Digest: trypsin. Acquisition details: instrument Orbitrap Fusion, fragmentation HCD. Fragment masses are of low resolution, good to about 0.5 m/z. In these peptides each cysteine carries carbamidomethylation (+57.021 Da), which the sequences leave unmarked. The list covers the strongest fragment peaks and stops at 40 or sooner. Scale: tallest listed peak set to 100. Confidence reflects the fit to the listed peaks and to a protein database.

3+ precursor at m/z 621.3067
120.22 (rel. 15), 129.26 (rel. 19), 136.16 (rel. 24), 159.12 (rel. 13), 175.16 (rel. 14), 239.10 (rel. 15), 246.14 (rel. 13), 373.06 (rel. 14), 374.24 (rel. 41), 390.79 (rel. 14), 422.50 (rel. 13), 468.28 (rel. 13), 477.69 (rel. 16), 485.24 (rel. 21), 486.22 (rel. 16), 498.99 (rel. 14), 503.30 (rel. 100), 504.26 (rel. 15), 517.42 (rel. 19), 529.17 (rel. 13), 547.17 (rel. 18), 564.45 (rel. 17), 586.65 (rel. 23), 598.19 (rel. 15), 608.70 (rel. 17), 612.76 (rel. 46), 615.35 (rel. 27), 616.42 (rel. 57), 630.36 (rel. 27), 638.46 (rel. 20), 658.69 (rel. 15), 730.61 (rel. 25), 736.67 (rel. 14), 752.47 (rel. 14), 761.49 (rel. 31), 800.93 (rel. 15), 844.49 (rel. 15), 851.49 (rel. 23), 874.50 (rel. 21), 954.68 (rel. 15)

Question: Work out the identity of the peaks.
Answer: 175.16 (y1+) | 246.14 (y2+) | 374.24 (y3+) | 503.30 (y4+) | 616.42 (y5+) | 844.49 (y7+) | 517.42 (b4+) | 630.36 (b5+) | 761.49 (b6+) | 874.50 (b7+) | 120.22 (F immonium) | 504.26 (y4+ M+1)

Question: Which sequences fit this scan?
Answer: MFTHIMIGSNNLEQAR
Probability correct: 99%

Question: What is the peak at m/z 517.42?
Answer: Peak at m/z 517.42, assigned b4+: the first 4 residues (MFTH), charge 1+.